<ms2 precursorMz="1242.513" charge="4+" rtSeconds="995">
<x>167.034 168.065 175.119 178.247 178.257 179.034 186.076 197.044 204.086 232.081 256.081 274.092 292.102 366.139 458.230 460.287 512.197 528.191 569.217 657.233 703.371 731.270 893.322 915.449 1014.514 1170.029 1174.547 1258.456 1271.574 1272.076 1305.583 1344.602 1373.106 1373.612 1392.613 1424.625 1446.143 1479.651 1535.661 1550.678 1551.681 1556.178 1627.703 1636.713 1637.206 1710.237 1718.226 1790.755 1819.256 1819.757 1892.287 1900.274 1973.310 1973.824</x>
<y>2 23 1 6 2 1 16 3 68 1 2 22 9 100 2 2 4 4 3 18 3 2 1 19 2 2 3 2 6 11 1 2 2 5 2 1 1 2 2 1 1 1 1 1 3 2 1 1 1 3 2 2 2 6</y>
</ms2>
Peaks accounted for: 175.119 y1 +R | 460.287 y4 +TAI | 703.371 y6 +QD | 915.449 y8 +PD | 458.230 y8++ | 1014.514 y9 +V | 1174.547 y10 +C[Carbamidomethyl] | 1305.583 y11 +M | 1392.613 y12 +S | 1479.651 y13 +S | 1550.678 y14 +A | 1424.625 b13 | 1636.713 b15 +PD | 168.065 ox HexNAc-2H2O | 186.076 ox HexNAc-H2O | 204.086 ox HexNAc | 274.092 ox NeuAc-H2O | 292.102 ox NeuAc | 366.139 ox HexHexNAc | 512.197 ox HexHexNAcFuc | 528.191 ox Hex2HexNAc | 657.233 ox HexHexNAcNeuAc | 1170.029 Y0++ | 1271.574 Y1++ | 1344.602 Y1+Fuc++ | 1373.106 Y2++ | 1446.143 Y2+Fuc++ | 1272.076 Y1++ isotope | 1373.612 Y2++ isotope | 1551.681 y14 isotope
Rank 1: GLTFQQN[Glycan:HexNAc6Hex6Fuc1NeuAc1]ASSMC[Carbamidomethyl]VPDQDTAIR
Est. probability: 90%
PTMs: an N-glycan of composition HexNAc6Hex6Fuc1NeuAc1 on N7 and carbamidomethylation on C12; Elemental formula: C197H320N36O107S2; Monoisotopic mass: 4966.0147 Da; Matched intensity: 86%; Residues the ladder does not order: G1-N7, P14-D15, Q16-D17, T18-I20

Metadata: The biological source of the sample is Homo sapiens. Conditions of this sample: material: blood plasma IgG; clinical group: healthy control. The proteins underwent trypsin digestion. Instrument and fragmentation method: Orbitrap Fusion Lumos, HCD.